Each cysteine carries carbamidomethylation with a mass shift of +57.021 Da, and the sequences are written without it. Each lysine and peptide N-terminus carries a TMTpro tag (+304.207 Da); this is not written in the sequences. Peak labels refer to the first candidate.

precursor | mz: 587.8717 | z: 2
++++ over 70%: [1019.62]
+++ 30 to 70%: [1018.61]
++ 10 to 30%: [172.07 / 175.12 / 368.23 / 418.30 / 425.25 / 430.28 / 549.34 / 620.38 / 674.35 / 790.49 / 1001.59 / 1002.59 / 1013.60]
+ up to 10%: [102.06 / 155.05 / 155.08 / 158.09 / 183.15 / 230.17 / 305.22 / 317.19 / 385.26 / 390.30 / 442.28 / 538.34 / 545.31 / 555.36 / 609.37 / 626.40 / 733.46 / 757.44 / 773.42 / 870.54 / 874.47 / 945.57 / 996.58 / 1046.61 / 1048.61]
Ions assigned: 175.12: y1, 385.26: y3, 442.28: y4, 555.36: y5, 626.40: y6, 757.44: y7, 418.30: b1, 549.34: b2, 620.38: b3, 733.46: b4, 790.49: b5, 158.09: y1-NH3, 368.23: y3-NH3, 425.25: y4-NH3, 538.34: y5-NH3, 609.37: y6-NH3, 390.30: a1, 305.22: cleaved tag
Call: LMALGPIR
Confidence: 99%
Calculated mass: 1173.7228 Da | Mass error: +5.1 ppm | Intensity explained: 35% | Bonds covered: 6 of 7 | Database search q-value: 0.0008 | Source protein: Microtubule-actin cross-linking factor 1, isoforms 6/7 (Macf1, Q69ZZ9) | Location: 1616-1623 | Species: Mus musculus | Precursor neutral mass: 1173.729 Da | Order not fixed by the main ion series: P6-I7

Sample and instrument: Biological source: Mus musculus. The proteins were cleaved with trypsin. The measurements were made on Orbitrap Fusion Lumos.